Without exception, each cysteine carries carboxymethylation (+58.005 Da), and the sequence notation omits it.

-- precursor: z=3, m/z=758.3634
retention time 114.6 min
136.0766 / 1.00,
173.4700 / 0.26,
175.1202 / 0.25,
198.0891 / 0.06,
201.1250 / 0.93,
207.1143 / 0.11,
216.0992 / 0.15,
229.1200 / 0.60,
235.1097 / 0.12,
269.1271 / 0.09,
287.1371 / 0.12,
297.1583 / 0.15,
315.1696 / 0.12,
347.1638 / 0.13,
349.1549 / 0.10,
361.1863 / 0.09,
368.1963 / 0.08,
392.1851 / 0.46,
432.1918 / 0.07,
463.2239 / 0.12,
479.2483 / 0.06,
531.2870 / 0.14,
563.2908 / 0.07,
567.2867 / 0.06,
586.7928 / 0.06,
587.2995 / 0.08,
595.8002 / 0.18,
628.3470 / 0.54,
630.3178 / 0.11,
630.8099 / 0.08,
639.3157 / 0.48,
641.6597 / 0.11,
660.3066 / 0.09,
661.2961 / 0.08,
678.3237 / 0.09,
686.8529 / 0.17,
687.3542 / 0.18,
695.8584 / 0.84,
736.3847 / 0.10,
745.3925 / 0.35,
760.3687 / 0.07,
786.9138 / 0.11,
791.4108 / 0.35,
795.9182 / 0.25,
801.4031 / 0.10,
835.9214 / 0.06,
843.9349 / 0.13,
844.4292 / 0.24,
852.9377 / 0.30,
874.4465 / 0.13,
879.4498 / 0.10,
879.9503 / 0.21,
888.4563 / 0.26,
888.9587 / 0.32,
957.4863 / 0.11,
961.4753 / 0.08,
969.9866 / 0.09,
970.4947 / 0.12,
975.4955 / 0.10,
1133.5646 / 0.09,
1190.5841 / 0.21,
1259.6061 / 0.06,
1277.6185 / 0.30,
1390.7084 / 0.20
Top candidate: unassigned
Measured neutral mass: 2272.068 Da

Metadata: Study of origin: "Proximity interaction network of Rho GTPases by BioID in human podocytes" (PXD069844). Source organism: Homo sapiens. The sample: material: immortalized podocytes, streptavidin pulldown; treatment: BioID bait Cdc42; genotype: wild type. The protease here was trypsin. MS instrument: Orbitrap Fusion.